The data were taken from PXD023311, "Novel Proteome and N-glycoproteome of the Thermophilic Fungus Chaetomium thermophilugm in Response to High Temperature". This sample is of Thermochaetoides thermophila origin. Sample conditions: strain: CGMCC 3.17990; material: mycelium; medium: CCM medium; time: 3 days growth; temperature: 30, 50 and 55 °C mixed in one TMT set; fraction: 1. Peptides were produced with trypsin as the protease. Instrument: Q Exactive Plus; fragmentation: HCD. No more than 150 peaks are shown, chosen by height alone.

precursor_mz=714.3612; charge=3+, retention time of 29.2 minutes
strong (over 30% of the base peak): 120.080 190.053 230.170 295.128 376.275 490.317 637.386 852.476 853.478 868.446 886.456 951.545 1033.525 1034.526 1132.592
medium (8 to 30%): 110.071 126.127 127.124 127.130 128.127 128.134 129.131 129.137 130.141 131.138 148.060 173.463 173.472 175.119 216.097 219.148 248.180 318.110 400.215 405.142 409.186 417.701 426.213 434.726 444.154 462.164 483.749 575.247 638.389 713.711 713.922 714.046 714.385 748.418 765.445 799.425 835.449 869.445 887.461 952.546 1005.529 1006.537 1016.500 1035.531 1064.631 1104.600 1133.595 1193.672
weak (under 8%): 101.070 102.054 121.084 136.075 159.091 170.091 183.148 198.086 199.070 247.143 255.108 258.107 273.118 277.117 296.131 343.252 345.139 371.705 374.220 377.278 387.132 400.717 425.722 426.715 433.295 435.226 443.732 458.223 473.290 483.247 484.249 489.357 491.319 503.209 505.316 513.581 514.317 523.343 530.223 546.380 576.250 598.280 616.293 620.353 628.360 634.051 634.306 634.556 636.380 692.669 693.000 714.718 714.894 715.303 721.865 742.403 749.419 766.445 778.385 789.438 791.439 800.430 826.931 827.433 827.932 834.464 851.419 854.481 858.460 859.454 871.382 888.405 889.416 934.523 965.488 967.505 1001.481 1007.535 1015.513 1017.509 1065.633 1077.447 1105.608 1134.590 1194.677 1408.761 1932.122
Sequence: [Acetyl]-M[Oxidation]QSGISASQELVSQFNK[TMT6plex] [high]
PTMs: acetylation on the N-terminus, oxidation on M1 and a TMT 6/10/11-plex tag on K17 | Matched intensity: 50% | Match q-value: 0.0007 | Source protein: Twinfilin (CTHT_0021560, G0S3K3) | Protein positions: 1-17 | Taxon: Chaetomium thermophilum
Fragment assignments: 101.070 -> Q immonium; 102.054 -> E immonium; 120.080 -> F immonium; 121.084 -> F immonium isotope; 126.127 -> tag reporter; 127.124 -> tag reporter; 127.130 -> tag reporter; 128.127 -> tag reporter; 128.134 -> tag reporter; 129.131 -> tag reporter; 129.137 -> tag reporter; 130.141 -> tag reporter; 131.138 -> tag reporter; 190.053 -> b1; 198.086 -> int QS-H2O; 216.097 -> int QS; 230.170 -> whole tag; 255.108 -> int QSG-H2O; 258.107 -> int QE; 273.118 -> int QSG; 318.110 -> b2; 345.139 -> int SQE; 376.275 -> y1; 377.278 -> y1 isotope; 387.132 -> b3-H2O; 405.142 -> b3; 444.154 -> b4-H2O; 458.223 -> int SQEL; 462.164 -> b4; 473.290 -> y2-NH3; 490.317 -> y2; 491.319 -> y2 isotope; 575.247 -> b5; 576.250 -> b5 isotope; 598.280 -> b6-CH4SO; 620.353 -> y3-NH3; 637.386 -> y3; 638.389 -> y3 isotope; 748.418 -> y4-NH3; 749.419 -> y4-NH3 isotope; 765.445 -> y4; 766.445 -> y4 isotope; 834.464 -> y5-H2O; 835.449 -> y5-NH3; 852.476 -> y5; 853.478 -> y5 isotope; 854.481 -> y5 2nd isotope; 934.523 -> y6-NH3; 951.545 -> y6; 952.546 -> y6 isotope; 967.505 -> y16-H2O++; 1064.631 -> y7; 1065.633 -> y7 isotope; 1077.447 -> b10; 1193.672 -> y8; 1194.677 -> y8 isotope; 1408.761 -> y10
Likely co-fragmented peptide: [TMT6plex]-IGNNNGSFVFE (2+), giving 148.060 -> y1; 295.128 -> y2; 514.317 -> b3; 628.360 -> b4; 742.403 -> b5; 799.425 -> b6; 886.456 -> b7; 1033.525 -> b8; 1132.592 -> b9